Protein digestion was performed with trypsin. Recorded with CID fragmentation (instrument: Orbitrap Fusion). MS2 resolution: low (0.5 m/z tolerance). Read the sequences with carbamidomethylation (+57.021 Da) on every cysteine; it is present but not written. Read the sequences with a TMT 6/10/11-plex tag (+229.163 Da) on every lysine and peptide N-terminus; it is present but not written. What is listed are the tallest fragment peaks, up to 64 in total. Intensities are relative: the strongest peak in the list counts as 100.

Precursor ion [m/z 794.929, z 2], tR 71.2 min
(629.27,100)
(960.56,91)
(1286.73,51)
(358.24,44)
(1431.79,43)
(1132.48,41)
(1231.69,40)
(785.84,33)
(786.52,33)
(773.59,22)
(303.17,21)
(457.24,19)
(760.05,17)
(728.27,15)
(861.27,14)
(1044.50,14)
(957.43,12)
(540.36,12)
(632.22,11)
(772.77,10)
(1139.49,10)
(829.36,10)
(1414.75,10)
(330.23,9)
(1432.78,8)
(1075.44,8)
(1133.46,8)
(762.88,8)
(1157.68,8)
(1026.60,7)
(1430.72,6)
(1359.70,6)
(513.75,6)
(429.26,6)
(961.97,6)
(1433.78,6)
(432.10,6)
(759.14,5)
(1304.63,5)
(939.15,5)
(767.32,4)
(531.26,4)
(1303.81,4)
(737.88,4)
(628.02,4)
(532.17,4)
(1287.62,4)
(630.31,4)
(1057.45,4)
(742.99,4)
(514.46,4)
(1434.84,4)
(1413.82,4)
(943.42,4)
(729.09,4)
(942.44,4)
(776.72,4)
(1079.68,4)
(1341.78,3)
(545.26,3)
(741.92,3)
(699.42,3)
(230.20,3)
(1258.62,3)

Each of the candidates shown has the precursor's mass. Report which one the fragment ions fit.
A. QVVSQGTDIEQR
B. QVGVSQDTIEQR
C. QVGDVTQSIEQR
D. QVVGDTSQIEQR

Option C. b and y ions matched in the spectrum: 11 for A, 14 for B, 21 for C and 15 for D.

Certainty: almost certain
What each peak is: {"b4": 629.27, "y8": 960.56, "b10": 1286.73, "b1": 358.24, "y10": 1132.48, "y11": 1231.69, "precursor-H2O++": 785.84, "y2": 303.17, "b2": 457.24, "y6": 760.05, "b5": 728.27, "y7": 861.27, "b8": 1044.50, "b7": 957.43, "y5": 632.22, "b9-H2O": 1139.49, "b6": 829.36, "b11": 1414.75, "a1": 330.23, "y9": 1075.44, "y10 isotope": 1133.46, "b9": 1157.68, "b8-H2O": 1026.60, "a2": 429.26, "y3": 432.10, "b10 isotope": 1287.62, "b4 isotope": 630.31, "y9-H2O": 1057.45, "y8-NH3": 943.42, "b5 isotope": 729.09, "y8-H2O": 942.44, "y4": 545.26, "a10": 1258.62}